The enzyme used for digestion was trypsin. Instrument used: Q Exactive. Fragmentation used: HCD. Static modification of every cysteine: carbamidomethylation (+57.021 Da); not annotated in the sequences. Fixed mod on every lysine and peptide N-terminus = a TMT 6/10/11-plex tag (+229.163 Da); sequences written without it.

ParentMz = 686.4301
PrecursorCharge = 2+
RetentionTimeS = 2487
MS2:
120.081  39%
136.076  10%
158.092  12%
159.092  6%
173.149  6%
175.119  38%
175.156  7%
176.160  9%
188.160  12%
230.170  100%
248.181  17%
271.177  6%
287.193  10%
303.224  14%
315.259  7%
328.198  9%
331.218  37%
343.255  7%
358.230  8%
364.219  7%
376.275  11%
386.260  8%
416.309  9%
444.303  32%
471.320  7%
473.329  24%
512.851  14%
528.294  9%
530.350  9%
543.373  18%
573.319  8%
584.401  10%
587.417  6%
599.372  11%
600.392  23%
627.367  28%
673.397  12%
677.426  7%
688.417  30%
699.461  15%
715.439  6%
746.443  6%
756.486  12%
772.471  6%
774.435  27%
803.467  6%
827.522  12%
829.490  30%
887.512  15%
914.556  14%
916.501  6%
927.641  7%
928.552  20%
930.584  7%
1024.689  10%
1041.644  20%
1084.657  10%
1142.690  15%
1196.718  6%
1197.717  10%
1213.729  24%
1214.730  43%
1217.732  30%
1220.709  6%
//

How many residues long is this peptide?
Peptide length = 12 residues.

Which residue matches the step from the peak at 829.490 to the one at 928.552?
It works out to 99.062, which fits valine (V) (residue mass 99.068).

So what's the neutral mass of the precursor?
Taking the proton mass 1.00728 off the m/z and then multiplying by 2 gives 1370.846 Da.

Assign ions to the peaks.
whole tag (230.170) | y1 (175.119) | b1 (331.218) | b2 (444.303) | y9 (829.490) | b4 (600.392) | y11 (1041.644) | y10 (928.552) | b3 (543.373) | b5 (699.461) | b8 (914.556) | a1 (303.224) | y7 (673.397) | y1-NH3 (158.092) | b6 (756.486) | b7 (827.522) | b10 (1084.657) | a2 (416.309) | y3-NH3 (328.198) | prec-H2O^2+ (677.426) | y8 (772.471) | y2-NH3 (271.177)

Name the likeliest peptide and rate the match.
- TLVGVGASLGLR [99%]

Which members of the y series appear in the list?
y1, y7, y8, y9, y10 and y11.

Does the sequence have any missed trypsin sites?
Zero.

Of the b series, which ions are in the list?
b1, b2, b3, b4, b5, b6, b7, b8 and b10.